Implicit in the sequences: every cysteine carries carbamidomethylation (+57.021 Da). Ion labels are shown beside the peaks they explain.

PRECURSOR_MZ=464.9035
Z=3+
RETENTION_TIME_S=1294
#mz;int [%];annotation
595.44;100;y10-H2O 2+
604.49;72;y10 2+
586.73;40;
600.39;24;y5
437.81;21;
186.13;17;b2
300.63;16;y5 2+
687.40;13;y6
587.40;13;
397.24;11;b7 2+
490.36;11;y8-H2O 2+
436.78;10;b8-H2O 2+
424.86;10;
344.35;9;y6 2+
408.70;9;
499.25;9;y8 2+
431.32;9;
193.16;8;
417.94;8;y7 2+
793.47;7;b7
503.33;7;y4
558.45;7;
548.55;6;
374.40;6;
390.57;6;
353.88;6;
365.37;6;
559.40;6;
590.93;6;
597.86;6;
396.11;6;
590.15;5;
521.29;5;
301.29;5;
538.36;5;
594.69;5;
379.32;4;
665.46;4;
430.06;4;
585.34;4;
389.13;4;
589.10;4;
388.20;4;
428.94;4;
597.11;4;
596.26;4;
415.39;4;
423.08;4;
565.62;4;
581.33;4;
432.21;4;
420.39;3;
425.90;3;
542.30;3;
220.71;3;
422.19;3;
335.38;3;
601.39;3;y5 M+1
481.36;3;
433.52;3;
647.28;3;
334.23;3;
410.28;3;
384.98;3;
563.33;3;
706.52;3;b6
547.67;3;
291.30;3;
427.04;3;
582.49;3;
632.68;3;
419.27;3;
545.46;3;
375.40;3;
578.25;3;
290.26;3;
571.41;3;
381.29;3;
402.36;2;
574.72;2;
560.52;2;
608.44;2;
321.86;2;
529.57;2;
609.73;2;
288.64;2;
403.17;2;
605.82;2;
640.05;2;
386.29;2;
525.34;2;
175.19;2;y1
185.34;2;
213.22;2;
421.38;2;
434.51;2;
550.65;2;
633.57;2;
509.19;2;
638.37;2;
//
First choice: GKPLYM(+15.99)SPEQAR
Estimated confidence: confident
Other possibilities: none in contention
Modified residues: oxidation on M6 | Formula: C60H97N17O19S | Share of listed intensity explained: 46% | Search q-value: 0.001

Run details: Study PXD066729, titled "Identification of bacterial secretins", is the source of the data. The protease used was trypsin. MS/MS on LTQ Orbitrap Elite, fragmentation by CID. Low-resolution MS/MS; allow 0.5 m/z on fragment masses.